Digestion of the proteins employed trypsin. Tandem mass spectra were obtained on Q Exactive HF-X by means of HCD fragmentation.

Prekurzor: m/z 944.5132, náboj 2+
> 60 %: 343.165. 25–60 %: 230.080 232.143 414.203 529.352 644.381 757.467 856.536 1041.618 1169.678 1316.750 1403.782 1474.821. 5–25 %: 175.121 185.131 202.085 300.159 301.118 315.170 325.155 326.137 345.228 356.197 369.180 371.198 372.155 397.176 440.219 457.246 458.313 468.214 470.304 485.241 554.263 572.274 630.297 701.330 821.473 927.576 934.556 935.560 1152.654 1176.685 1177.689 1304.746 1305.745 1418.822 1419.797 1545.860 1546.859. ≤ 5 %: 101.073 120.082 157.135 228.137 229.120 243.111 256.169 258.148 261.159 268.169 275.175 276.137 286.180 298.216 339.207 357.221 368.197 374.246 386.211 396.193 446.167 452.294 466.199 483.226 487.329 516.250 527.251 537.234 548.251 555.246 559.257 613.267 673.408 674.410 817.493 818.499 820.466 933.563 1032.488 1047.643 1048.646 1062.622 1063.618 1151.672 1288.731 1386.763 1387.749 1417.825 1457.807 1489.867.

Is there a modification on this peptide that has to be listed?
None.

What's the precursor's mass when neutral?
The neutral mass is 1887.012 Da, from (m/z − 1.00728) × 2.

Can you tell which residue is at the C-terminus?
Arginine, i.e. R.

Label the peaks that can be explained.
101.073 (Q immonium), 120.082 (F immonium), 175.121 (y1), 202.085 (a2), 229.120 (internal DL), 230.080 (b2), 232.143 (y2), 243.111 (internal QN), 256.169 (internal LAA), 276.137 (internal FQ), 300.159 (internal DLA), 315.170 (a3), 325.155 (b3-H2O), 326.137 (b3-NH3), 343.165 (b3), 345.228 (y3), 371.198 (internal DLAA), 386.211 (a4), 396.193 (b4-H2O), 397.176 (b4-NH3), 414.203 (b4), 457.246 (a5), 458.313 (y4), 468.214 (b5-NH3), 485.241 (b5), 529.352 (y5), 554.263 (b6-H2O), 555.246 (b6-NH3), 572.274 (b6), 644.381 (y6), 701.330 (b7-H2O), 757.467 (y7), 856.536 (y8), 927.576 (y9), 1032.488 (b10), 1041.618 (y10), 1151.672 (y11-H2O), 1152.654 (y11-NH3), 1169.678 (y11), 1316.750 (y12), 1386.763 (y13-NH3), 1403.782 (y13), 1474.821 (y14), 1545.860 (y15), 1546.859 (y15 13C)

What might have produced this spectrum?
NDLAASFQNAVIDALLGR (0.99)
Another precursor seems to contribute: LALTALQEILFGELVQK [z=2] - 185.131 (b2), 275.175 (y2), 298.216 (b3), 374.246 (y3), 470.304 (b5), 487.329 (y4), 820.466 (y7)